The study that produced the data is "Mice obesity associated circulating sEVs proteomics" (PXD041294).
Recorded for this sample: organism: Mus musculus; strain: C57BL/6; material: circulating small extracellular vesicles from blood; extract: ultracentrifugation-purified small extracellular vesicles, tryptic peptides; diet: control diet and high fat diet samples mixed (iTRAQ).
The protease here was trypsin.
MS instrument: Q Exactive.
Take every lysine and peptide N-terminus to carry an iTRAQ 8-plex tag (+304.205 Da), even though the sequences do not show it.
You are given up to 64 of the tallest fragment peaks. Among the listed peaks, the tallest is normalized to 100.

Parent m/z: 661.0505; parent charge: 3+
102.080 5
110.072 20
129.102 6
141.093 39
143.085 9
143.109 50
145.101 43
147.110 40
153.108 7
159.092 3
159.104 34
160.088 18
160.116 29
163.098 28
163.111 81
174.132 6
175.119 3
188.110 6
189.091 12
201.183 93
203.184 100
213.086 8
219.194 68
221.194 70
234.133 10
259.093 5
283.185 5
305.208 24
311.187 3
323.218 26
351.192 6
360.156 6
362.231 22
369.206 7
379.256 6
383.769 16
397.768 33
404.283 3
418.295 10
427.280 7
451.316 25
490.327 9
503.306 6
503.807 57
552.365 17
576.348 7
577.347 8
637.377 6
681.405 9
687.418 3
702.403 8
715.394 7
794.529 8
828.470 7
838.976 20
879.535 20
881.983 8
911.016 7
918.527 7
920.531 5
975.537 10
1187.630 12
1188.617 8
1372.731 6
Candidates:
1. GKPDFFETK - 99%
Modifications: only the fixed ones | Molecular formula: C71[13C]21H145N20[15N]3O24 | Monoisotopic mass: 1980.1448 Da | Bond coverage: 7 of 8 | Cleavage: one end was not made by the enzyme | Order not shown by the fragments: P3-D4
Annotated peaks: y1 = 451.316, y2 = 552.365, y3 = 681.405, y4 = 828.470, y5 = 975.537, y7 = 1187.630, b1 = 362.231, b2 = 794.529, b2^2+ = 397.768, b4^2+ = 503.807, b5^2+ = 577.347, b7^2+ = 715.394, tag ion = 305.208